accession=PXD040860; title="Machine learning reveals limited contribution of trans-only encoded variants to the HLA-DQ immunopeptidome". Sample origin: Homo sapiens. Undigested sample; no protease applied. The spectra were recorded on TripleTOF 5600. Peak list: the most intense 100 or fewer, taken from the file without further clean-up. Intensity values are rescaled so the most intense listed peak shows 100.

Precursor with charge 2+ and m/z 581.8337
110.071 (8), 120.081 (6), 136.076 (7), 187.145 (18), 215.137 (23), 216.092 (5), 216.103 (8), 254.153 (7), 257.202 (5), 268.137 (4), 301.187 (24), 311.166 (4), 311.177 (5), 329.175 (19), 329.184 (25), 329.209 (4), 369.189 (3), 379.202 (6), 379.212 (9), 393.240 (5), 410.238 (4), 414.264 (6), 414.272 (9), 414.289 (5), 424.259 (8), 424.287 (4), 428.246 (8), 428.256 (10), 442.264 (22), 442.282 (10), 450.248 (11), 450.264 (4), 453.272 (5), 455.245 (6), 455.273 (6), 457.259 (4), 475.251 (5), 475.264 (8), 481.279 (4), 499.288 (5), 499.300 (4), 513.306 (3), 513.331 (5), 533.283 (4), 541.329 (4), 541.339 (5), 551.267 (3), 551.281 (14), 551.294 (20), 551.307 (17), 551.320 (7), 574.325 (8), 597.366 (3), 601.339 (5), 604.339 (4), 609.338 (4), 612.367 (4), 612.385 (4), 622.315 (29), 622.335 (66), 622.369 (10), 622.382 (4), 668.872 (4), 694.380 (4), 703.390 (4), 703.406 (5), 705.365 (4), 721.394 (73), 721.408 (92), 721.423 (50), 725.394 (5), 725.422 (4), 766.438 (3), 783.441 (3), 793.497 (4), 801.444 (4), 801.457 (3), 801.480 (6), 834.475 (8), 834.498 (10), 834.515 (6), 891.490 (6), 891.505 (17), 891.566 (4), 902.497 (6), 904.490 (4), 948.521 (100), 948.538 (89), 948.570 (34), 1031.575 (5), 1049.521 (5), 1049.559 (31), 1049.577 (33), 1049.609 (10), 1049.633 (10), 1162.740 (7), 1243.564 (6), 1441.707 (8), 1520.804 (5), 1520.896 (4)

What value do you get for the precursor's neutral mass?
It is 1161.653 Da, since (m/z − 1.00728) × 2 gives that value.

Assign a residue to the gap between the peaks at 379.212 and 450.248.
Observed difference: 71.036. Matching residue: alanine (A). Residue mass: 71.037.

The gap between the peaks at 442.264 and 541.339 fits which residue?
Gap 99.075: valine (V), residue mass 99.068.

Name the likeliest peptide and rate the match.
ITGGIVATAGRF
Conf.: confident

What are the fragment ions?
120.081 immonium F, 187.145 a2+, 215.137 b2+, 254.153 b3-H2O+, 301.187 a4+, 311.166 b4-H2O+, 329.184 b4+, 379.212 y3+, 414.272 a5+, 424.259 b5-H2O+, 442.264 b5+, 450.248 y4+, 499.288 b11++, 533.283 y5-H2O+, 541.339 b6+, 551.294 y5+, 612.367 b7+, 622.335 y6+, 703.390 y7-H2O+, 721.394 y7+, 766.438 b9-H2O+, 834.475 y8+, 891.505 y9+, 948.521 y10+, 1031.575 y11-H2O+, 1049.577 y11+

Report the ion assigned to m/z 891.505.
Ion y9+ is the peak at m/z 891.505: the last 9 residues (GIVATAGRF), charge 1+.

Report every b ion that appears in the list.
b2, b4, b5, b6, b7 and b11.

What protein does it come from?
Cytochrome b-245 light chain (CYBA, P13498), residues 22 to 33.